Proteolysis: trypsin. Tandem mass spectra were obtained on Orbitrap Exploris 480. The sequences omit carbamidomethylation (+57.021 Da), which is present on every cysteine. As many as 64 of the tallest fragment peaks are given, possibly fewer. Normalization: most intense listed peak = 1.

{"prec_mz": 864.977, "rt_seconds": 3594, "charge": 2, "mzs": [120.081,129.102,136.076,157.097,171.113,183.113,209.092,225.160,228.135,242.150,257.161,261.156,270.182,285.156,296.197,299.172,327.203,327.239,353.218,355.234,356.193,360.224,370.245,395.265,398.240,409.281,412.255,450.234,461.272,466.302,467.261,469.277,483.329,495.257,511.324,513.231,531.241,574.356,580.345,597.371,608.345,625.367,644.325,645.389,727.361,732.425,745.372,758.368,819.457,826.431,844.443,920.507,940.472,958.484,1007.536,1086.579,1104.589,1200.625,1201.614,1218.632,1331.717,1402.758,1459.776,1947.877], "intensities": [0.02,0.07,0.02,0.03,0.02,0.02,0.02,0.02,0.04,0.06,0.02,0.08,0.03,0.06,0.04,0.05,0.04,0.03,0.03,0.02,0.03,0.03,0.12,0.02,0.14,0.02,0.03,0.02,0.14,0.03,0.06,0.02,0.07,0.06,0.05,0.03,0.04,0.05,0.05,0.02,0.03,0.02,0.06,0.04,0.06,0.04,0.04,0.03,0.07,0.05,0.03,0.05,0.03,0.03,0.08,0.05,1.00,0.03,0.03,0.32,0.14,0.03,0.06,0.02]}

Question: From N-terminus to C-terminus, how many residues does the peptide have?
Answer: It has 18 residues.

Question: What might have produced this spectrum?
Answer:
1. GVLGALNPSTSSAITVNK - high, 99%

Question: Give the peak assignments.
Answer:
* 1104.589 = y11
* 1218.632 = y12
* 398.240 = b5
* 461.272 = y4
* 1331.717 = y13
* 370.245 = a5
* 261.156 = y2
* 1007.536 = y10
* 129.102 = a2
* 819.457 = y8
* 483.329 = a6
* 242.150 = int. LGA
* 1459.776 = y15
* 920.507 = y9
* 511.324 = b6
* 574.356 = y5
* 1086.579 = y11-H2O
* 299.172 = int. ALN
* 531.241 = int. PSTSSA
* 732.425 = y7
* 327.203 = b4
* 228.135 = int. LN
* 645.389 = y6
* 608.345 = b7-NH3
* 1201.614 = y12-NH3
* 1402.758 = y14
* 157.097 = b2
* 1200.625 = y12-H2O
* 360.224 = y3
* 356.193 = int. GALN
* 270.182 = b3
* 625.367 = b7
* 597.371 = a7
* 171.113 = int. LG
* 355.234 = int. LGAL